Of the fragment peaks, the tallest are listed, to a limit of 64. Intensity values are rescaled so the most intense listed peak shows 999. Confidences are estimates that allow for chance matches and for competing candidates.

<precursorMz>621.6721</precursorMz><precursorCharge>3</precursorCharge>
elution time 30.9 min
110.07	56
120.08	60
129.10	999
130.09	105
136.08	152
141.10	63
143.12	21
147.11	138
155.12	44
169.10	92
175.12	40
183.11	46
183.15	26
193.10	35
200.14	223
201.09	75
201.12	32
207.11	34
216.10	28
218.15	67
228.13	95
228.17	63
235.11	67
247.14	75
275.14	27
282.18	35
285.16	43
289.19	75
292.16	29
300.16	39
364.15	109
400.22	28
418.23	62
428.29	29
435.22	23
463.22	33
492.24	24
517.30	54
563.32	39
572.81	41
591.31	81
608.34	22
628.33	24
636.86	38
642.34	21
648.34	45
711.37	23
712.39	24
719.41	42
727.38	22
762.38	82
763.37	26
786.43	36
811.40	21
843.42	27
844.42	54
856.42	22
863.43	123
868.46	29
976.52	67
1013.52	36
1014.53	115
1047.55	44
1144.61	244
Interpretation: KYAEVKPALTNMVEAAK - 99%
PTMs: none | Calculated monoisotopic mass: 1861.9972 Da | Precursor mass error: -1.4 ppm | Matched intensity: 68% | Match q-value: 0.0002 | Measured neutral mass: 1861.994 Da
Matched peaks: 147.11 = y1 | 218.15 = y2 | 289.19 = y3 | 418.23 = y4 | 517.30 = y5 | 648.34 = y6 | 762.38 = y7 | 863.43 = y8 | 976.52 = y9 | 1047.55 = y10 | 1144.61 = y11 | 572.81 = y11++ | 636.86 = y12++ | 786.43 = y15++ | 292.16 = b2 | 492.24 = b4 | 591.31 = b5 | 719.41 = b6 | 608.34 = b11++ | 129.10 = y1-H2O | 130.09 = y1-NH3 | 200.14 = y2-H2O | 201.12 = y2-NH3 | 400.22 = y4-H2O | 275.14 = b2-NH3 | 563.32 = a5 | 282.18 = int. PAL | 300.16 = int. AEV | 364.15 = int. YAE | 136.08 = immonium Y

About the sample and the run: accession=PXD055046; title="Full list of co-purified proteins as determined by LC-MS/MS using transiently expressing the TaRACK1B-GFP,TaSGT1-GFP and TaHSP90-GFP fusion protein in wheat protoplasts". Sample species: Triticum aestivum. Proteins were cut into peptides with trypsin. Fragmentation method: HCD.